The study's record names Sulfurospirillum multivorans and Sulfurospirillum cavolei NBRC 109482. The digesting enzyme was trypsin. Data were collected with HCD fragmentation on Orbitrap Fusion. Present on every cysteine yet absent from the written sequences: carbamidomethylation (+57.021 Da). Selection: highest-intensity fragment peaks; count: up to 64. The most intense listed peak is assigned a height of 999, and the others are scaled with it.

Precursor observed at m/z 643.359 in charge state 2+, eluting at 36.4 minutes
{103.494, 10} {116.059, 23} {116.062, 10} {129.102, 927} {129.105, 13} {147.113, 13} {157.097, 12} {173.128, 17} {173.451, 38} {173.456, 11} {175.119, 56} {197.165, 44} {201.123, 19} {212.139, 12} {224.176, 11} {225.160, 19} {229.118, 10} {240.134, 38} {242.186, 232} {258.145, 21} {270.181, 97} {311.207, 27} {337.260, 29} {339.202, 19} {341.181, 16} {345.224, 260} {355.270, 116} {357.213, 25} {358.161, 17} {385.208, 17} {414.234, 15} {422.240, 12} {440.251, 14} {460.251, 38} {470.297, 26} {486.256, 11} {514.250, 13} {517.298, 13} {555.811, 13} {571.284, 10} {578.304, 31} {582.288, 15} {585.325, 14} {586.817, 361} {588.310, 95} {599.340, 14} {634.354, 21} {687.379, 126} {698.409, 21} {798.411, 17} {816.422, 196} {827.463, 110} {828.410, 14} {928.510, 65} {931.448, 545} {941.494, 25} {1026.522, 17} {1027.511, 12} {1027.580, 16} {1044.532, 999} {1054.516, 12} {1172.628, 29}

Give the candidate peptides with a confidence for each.
- IKIDEVQDGIR	0.99

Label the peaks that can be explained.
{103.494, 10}[unknown] {116.059, 23}[unknown] {116.062, 10}[unknown] {129.102, 927}[unknown] {129.105, 13}[unknown] {147.113, 13}[unknown] {157.097, 12}[unknown] {173.128, 17}[unknown] {173.451, 38}[unknown] {173.456, 11}[unknown] {175.119, 56}[y1] {197.165, 44}[unknown] {201.123, 19}[int(ID-CO)] {212.139, 12}[unknown] {224.176, 11}[b2-H2O] {225.160, 19}[b2-NH3] {229.118, 10}[int(ID)] {240.134, 38}[unknown] {242.186, 232}[b2] {258.145, 21}[unknown] {270.181, 97}[unknown] {311.207, 27}[unknown] {337.260, 29}[b3-H2O] {339.202, 19}[unknown] {341.181, 16}[unknown] {345.224, 260}[y3] {355.270, 116}[b3] {357.213, 25}[int(KID)] {358.161, 17}[int(IDE)] {385.208, 17}[unknown] {414.234, 15}[unknown] {422.240, 12}[unknown] {440.251, 14}[unknown] {460.251, 38}[y4] {470.297, 26}[b4] {486.256, 11}[int(KIDE)] {514.250, 13}[unknown] {517.298, 13}[unknown] {555.811, 13}[unknown] {571.284, 10}[y5-NH3] {578.304, 31}[y10-NH3²⁺] {582.288, 15}[unknown] {585.325, 14}[unknown] {586.817, 361}[y10²⁺] {588.310, 95}[y5] {599.340, 14}[b5] {634.354, 21}[parent-H2O²⁺] {687.379, 126}[y6] {698.409, 21}[b6] {798.411, 17}[y7-H2O] {816.422, 196}[y7] {827.463, 110}[unknown] {828.410, 14}[unknown] {928.510, 65}[unknown] {931.448, 545}[y8] {941.494, 25}[b8] {1026.522, 17}[y9-H2O] {1027.511, 12}[y9-NH3] {1027.580, 16}[unknown] {1044.532, 999}[y9] {1054.516, 12}[unknown] {1172.628, 29}[y10]

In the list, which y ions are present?
y1, y3, y4, y5, y6, y7, y8, y9 and y10.

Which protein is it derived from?
Sodium-dependent tyrosine transporter (SMUL_2858, A0AA86E0L7, Sulfurospirillum multivorans), residues 19 to 29.

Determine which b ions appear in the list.
b2, b3, b4, b5, b6 and b8.